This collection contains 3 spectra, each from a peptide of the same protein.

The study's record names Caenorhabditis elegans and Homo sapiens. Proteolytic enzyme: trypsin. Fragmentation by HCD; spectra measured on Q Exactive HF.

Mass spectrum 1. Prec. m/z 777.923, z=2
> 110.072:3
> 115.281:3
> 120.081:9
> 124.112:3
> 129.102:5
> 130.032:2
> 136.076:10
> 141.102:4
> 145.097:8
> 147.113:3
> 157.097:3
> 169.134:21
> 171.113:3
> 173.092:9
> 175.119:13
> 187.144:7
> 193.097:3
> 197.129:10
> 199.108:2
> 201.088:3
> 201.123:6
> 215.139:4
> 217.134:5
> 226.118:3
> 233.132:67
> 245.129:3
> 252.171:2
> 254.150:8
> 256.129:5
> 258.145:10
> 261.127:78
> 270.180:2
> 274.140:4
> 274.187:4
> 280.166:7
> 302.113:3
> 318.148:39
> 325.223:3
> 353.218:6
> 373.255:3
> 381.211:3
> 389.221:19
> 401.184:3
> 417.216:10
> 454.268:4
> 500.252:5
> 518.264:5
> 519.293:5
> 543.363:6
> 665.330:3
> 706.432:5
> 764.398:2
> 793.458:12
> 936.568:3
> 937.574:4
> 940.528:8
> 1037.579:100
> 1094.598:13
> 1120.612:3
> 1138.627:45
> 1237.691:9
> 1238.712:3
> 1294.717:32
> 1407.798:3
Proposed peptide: M[Oxidation]LGVTPFSYGLVVR
Assignment confidence: high
Matched peaks: Imm-F = 120.081, int GV-28 = 129.102, Imm-Y = 136.076, int GV = 157.097, int LG = 171.113, y1 = 175.119, b2-64 = 197.129, int TP = 199.108, int VT = 201.123, int PF-28 = 217.134, a2 = 233.132, int PF = 245.129, b3-64 = 254.150, int GVT = 258.145, b2 = 261.127, int LGV = 270.180, y2 = 274.187, b3 = 318.148, b4-64 = 353.218, y3 = 373.255, a4 = 389.221, b4 = 417.216, b5-64 = 454.268, b5-18 = 500.252, b5 = 518.264, y9(2+) = 519.293, y5 = 543.363, int PFSYGL = 665.330, y6 = 706.432, y7 = 793.458, y8 = 940.528, y9 = 1037.579, y10-18 = 1120.612, y10 = 1138.627, y11 = 1237.691, y12 = 1294.717, y13 = 1407.798

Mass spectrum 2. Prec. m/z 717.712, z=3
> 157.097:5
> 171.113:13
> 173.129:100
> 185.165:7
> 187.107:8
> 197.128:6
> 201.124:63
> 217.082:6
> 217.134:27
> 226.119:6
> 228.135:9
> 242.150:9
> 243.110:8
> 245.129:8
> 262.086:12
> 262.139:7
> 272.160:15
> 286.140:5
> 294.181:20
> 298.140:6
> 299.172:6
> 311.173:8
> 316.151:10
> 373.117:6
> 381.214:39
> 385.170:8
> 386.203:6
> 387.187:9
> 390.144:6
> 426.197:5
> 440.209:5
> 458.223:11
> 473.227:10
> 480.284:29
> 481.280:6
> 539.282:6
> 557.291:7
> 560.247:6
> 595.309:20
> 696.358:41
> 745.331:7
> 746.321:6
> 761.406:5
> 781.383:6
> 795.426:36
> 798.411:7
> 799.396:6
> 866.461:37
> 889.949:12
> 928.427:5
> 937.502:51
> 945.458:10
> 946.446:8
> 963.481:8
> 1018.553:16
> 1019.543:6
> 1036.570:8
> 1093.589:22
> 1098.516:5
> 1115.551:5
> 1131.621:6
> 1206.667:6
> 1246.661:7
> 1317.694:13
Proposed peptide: SLANGLQNM[Oxidation]LGVAAVTDVSFK
Assignment confidence: high
Matched peaks: int GV = 157.097, int GL = 171.113, a2 = 173.129, int VS = 187.107, b2 = 201.124, int TD = 217.082, int GVA = 228.135, int LQ = 242.150, int QN = 243.110, int NM[Oxidation] = 262.086, b3 = 272.160, y2 = 294.181, int VTD-18 = 298.140, int LAN = 299.172, int VTD = 316.151, y3 = 381.214, b4 = 386.203, int AVTD = 387.187, int QNM[Oxidation] = 390.144, b5-17 = 426.197, y4 = 480.284, b6-17 = 539.282, y5 = 595.309, y6 = 696.358, b8-17 = 781.383, y7 = 795.426, b8 = 798.411, y8 = 866.461, b9-17 = 928.427, y9 = 937.502, y10-18 = 1018.553, y10-17 = 1019.543, y10 = 1036.570, y11 = 1093.589, b11-17 = 1098.516, b11 = 1115.551, y12 = 1206.667

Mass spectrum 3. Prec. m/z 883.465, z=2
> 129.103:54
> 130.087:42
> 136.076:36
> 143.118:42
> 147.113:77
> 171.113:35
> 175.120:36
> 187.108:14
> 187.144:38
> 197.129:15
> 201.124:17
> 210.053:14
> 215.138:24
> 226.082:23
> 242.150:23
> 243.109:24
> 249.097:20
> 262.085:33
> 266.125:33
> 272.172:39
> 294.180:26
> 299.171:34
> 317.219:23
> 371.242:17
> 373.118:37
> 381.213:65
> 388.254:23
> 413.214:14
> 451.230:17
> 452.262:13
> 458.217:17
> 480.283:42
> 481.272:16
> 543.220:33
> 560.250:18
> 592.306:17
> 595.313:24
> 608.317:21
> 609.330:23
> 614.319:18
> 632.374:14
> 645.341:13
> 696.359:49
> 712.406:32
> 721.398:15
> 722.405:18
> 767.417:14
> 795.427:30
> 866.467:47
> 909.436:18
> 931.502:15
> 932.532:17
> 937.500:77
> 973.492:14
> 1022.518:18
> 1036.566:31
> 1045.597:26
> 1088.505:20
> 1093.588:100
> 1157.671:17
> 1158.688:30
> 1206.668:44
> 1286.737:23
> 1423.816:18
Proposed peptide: GLQNM[Oxidation]LGVAAVTDVSFK
Assignment confidence: high
Matched peaks: y1-18 = 129.103, y1-17 = 130.087, a2 = 143.118, y1 = 147.113, b2 = 171.113, int VS = 187.108, int VT = 201.124, int LQ = 242.150, int QN = 243.109, int NM[Oxidation] = 262.085, y2 = 294.180, b3 = 299.171, y3 = 381.213, b4 = 413.214, y4 = 480.283, b5-17 = 543.220, b5 = 560.250, y5 = 595.313, y6 = 696.359, y7 = 795.427, y8 = 866.467, y9 = 937.500, y10 = 1036.566, y11 = 1093.588, y12 = 1206.668

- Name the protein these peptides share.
  Large ribosomal subunit protein uL10 (rplp-0, Q93572, Caenorhabditis elegans).

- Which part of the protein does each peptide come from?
  MLGVTPFSYGLVVR (177-190), SLANGLQNMLGVAAVTDVSFK (240-260), GLQNMLGVAAVTDVSFK (244-260).

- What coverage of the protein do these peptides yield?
  Together they cover 35 out of 312 residues (11%).